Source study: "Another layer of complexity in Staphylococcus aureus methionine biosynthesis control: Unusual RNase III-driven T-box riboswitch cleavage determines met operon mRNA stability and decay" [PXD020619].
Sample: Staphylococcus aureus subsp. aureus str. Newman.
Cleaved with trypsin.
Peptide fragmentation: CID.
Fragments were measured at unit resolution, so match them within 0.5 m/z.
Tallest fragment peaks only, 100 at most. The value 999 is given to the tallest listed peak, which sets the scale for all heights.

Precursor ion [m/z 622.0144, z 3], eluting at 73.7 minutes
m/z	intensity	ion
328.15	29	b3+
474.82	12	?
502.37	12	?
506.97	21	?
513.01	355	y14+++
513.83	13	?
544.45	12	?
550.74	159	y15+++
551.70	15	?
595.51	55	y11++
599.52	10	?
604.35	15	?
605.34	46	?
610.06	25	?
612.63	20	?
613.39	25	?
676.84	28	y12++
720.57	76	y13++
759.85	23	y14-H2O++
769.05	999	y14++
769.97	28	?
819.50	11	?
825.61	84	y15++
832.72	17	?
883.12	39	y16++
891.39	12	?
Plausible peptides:
1) VDIPSYSVK[Label:13C(6)15N(2)]PGQTISVR[Label:13C(6)15N(4)]: near certain, 99%
Molecular formula: C70[13C]12H136N16[15N]6O26
Monoisotopic mass: 1863.0221 Da
Explained intensity: 86%
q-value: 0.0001
Protein match: Small ribosomal subunit protein uS4 (rpsD, A6QHQ3)
Location: 126-142
Protein's organism: Staphylococcus aureus
Precursor neutral mass: 1863.021 Da